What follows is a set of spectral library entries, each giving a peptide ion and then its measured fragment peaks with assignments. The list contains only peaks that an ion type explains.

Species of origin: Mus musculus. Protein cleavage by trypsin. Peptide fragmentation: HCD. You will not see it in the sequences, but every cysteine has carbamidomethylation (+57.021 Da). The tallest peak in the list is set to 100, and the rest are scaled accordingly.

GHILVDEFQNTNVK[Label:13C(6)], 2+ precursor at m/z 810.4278
101.071:3% [Imm-Q] 110.071:7% [Imm-H] 120.081:2% [Imm-F] 136.106:2% [y1-17] 153.133:7% [y1] 167.093:16% [a2] 195.088:100% [b2] 216.098:6% [int(NT)]
252.200:2% [y2] 290.161:6% [b3-18] 308.171:53% [b3] 366.243:5% [y3] 392.143:3% [int(DEF)] 393.261:2% [a4] 421.256:14% [b4] 467.292:3% [y4]
520.323:2% [b5] 581.333:6% [y5] 856.458:3% [y7] 985.501:3% [y8] 1083.505:2% [y9-17] 1100.525:8% [y9] 1199.594:8% [y10] 1312.674:5% [y11]
1425.757:2% [y12]
Posterior probability: 99%

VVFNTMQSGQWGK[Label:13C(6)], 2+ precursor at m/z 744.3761
120.081:76% [Imm-F] 135.123:16% [y1-18] 136.107:6% [y1-17] 153.133:16% [y1] 159.092:5% [Imm-W] 171.150:100% [a2] 198.088:5% [int(NT-18)] 199.145:60% [b2]
210.155:24% [y2] 216.098:13% [int(NT)] 233.098:5% [int(TM)] 262.119:25% [int(FN)] 273.119:7% [int(QSG)] 345.157:5% [int(FNT-18)] 363.169:6% [int(FNT)] 396.234:36% [y3]
581.315:15% [y5] 668.347:37% [y6] 778.386:5% [y7-18] 779.380:21% [y7-17] 796.405:13% [y7] 927.445:15% [y8] 1010.480:5% [y9-18] 1028.482:16% [y9]
Posterior probability: 99%

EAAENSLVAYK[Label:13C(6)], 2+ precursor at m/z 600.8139
102.055:59% [a1] 115.087:8% [int(AA-28)] 135.122:27% [y1-18] 136.076:27% [Imm-Y] 136.107:25% [y1-17] 143.082:10% [int(AA)] 153.133:60% [y1] 173.092:100% [a2]
183.077:35% [b2-18] 201.087:91% [b2] 201.124:10% [int(SL)] 202.082:13% [int(NS)] 226.083:10% [int(EN-18)] 244.093:12% [int(EN)] 254.114:16% [b3-18] 272.124:8% [b3]
297.156:7% [int(NSL-18)] 298.186:7% [y2-18] 300.192:13% [int(SLV)] 315.130:9% [int(AEN)] 315.166:22% [int(NSL)] 316.196:53% [y2] 371.229:11% [int(SLVA)] 387.233:77% [y3]
414.234:10% [int(NSLV)] 486.302:42% [y4] 686.418:20% [y6] 783.435:9% [y7-17] 800.461:36% [y7] 911.495:10% [y8-18] 929.504:13% [y8] 1000.542:13% [y9]
Posterior probability: 99%

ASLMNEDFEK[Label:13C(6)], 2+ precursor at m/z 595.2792
102.055:12% [Imm-E] 104.053:38% [Imm-M] 120.081:37% [Imm-F] 131.082:44% [a2] 135.122:41% [y1-18] 136.106:31% [y1-17] 141.066:11% [b2-18] 153.133:46% [y1]
159.076:37% [b2] 173.129:70% [int(SL-28)] 201.123:23% [int(SL)] 216.098:16% [int(NE-28)] 244.093:42% [int(NE)] 246.091:21% [int(MN)] 254.150:87% [b3-18] 263.102:13% [int(DF)]
264.165:20% [y2-18] 272.161:22% [b3] 282.176:23% [y2] 359.120:39% [int(NED)] 392.146:15% [int(EDF)] 429.243:52% [y3] 490.160:14% [int(MNED)] 506.190:14% [int(NEDF)]
544.271:37% [y4] 673.313:23% [y5] 770.329:19% [y6-17] 787.356:100% [y6] 918.397:93% [y7] 1031.483:17% [y8]
Posterior probability: 99%